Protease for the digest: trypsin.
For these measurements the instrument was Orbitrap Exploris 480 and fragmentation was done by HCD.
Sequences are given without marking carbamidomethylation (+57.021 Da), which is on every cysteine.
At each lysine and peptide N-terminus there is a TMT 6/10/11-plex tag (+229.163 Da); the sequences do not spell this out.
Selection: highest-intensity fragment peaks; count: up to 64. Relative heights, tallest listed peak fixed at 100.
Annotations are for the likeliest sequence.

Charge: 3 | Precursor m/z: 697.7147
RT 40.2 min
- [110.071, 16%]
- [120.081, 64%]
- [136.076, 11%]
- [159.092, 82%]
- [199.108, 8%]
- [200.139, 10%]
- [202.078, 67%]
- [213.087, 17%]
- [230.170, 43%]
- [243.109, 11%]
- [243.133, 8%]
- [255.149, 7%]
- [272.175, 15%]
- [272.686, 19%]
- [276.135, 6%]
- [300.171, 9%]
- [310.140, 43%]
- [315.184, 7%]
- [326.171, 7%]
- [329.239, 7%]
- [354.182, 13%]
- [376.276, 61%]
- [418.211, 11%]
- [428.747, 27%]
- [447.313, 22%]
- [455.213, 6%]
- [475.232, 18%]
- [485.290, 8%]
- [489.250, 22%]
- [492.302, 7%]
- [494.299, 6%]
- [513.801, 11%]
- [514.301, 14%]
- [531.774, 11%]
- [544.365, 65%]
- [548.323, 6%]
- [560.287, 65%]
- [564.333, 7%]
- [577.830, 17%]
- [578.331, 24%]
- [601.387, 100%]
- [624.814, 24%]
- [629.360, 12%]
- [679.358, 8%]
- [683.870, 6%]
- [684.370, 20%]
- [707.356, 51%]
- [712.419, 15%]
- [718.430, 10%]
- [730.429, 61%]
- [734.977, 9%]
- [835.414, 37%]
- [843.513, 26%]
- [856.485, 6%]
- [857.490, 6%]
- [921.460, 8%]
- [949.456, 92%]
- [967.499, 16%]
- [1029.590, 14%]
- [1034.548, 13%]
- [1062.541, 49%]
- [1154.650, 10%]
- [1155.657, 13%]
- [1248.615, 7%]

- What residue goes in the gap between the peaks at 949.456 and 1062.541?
  With a residue mass of 113.084, leucine or isoleucine (L/I) matches the gap of 113.085.

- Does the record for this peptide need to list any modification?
  No, there is none to report.

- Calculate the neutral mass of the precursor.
  Subtract 1.00728 from the m/z and multiply the result by 3: 2090.122 Da.

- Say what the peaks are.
  immonium F	120.081
immonium W	159.092
whole tag	230.170
QN internal	243.109
LE internal	243.133
IW-CO internal	272.175
y3++	272.686
FQ internal	276.135
IW internal	300.171
y1	376.276
y2	447.313
b3	489.250
y3	544.365
b4	560.287
y4	601.387
a5	679.358
b5	707.356
y5-H2O	712.419
y5	730.429
b6	835.414
y6	843.513
a7	921.460
b7	949.456
y7	1029.590
a8	1034.548
b8	1062.541
b9	1248.615

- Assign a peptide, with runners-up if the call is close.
  SGDAFQNIWLEGPAK (secure)

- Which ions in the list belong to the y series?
  y1, y2, y3, y4, y5, y6 and y7.

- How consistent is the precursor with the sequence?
  The deviation from the calculated m/z of 697.7140 is +1.0 ppm.

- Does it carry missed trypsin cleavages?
  None.